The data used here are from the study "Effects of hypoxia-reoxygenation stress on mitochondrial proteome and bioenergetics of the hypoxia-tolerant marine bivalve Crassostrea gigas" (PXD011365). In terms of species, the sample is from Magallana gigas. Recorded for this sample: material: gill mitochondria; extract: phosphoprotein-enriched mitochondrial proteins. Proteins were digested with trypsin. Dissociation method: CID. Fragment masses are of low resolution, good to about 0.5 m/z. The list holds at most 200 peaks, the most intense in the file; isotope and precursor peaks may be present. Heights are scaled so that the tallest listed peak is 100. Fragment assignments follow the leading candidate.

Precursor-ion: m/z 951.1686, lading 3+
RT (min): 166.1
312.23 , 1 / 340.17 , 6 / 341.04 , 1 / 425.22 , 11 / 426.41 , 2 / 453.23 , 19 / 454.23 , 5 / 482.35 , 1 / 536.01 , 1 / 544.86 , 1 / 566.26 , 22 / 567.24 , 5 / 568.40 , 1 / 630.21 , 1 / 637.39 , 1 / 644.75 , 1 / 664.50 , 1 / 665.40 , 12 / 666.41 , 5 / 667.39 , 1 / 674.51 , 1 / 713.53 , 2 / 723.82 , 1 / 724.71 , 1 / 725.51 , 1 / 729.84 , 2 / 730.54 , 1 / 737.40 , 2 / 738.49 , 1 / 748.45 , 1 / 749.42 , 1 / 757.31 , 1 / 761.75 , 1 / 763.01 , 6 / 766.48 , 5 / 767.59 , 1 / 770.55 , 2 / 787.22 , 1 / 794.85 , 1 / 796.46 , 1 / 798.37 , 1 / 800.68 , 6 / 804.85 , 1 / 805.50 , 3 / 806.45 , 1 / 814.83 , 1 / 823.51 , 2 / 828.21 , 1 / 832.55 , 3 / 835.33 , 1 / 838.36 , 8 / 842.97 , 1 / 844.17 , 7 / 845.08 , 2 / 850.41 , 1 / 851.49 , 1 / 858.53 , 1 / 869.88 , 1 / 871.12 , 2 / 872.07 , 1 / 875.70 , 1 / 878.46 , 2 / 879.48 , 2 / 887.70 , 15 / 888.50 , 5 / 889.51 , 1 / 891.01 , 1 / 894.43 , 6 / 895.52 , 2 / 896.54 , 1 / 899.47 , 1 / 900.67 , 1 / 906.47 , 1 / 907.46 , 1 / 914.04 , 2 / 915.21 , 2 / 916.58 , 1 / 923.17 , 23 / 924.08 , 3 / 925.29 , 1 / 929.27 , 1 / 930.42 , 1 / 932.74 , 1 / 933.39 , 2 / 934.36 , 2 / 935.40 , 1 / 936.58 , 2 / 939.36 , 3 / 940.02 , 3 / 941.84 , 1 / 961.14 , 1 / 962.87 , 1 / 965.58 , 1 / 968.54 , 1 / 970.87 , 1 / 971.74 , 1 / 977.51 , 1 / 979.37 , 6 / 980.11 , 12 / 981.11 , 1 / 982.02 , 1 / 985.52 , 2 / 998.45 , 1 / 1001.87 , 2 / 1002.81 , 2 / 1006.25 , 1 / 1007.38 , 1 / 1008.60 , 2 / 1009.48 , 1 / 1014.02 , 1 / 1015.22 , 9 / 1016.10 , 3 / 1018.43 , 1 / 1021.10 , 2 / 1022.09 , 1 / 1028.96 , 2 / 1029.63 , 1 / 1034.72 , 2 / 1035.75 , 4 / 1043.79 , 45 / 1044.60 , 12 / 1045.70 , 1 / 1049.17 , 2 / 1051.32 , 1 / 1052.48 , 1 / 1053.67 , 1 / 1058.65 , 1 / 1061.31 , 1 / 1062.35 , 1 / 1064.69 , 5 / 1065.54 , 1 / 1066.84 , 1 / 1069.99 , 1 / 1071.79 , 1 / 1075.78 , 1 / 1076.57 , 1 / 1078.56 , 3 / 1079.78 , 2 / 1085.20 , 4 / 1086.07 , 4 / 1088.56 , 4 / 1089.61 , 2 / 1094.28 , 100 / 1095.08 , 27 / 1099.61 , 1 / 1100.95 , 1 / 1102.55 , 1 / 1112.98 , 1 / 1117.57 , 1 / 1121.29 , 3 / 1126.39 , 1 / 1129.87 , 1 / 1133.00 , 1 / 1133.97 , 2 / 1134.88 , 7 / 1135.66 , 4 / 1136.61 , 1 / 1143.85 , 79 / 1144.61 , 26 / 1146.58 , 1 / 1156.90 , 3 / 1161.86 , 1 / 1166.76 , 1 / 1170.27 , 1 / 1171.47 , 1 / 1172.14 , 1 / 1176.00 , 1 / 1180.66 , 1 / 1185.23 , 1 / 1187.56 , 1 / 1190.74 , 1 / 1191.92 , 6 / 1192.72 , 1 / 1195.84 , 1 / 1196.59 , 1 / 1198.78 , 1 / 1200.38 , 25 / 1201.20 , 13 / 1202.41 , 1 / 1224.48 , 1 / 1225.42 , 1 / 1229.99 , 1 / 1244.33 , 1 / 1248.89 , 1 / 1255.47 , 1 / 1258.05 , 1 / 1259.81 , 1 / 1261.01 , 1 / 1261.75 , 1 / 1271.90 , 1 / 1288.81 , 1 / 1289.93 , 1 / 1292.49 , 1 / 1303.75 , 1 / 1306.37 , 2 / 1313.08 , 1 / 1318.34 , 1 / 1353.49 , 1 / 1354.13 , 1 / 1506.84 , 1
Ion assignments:
1088.56	y10
844.17	y15^2
887.70	y16^2 +S
923.17	y17^2 +A
1015.22	y19^2 +AL
1043.79	y20^2 +G
1094.28	y21^2 +T
1143.85	y22^2 +V
1200.38	y23^2 +L
838.36	y24^3 +L
1306.37	y25^2 +V
340.17	b3 +C[Pyro-carbamidomethyl]PV
453.23	b4 +L
566.26	b5 +L
665.40	b6 +V
766.48	b7 +T
894.43	b9 +GA
1078.56	b11 +LA
805.50	b8-H2O
1049.17	b20-H2O^2
425.22	a4
454.23	b4 iso1
567.24	b5 iso1
767.59	b7 iso1
806.45	b8-H2O iso1
895.52	b9 iso1
1089.61	y10 iso1
Call: C[Pyro-carbamidomethyl]PVLLVTGALASFNHTVHTLAGFMLAK
Assignment confidence: 0.70
Other contenders: anything else - 0.30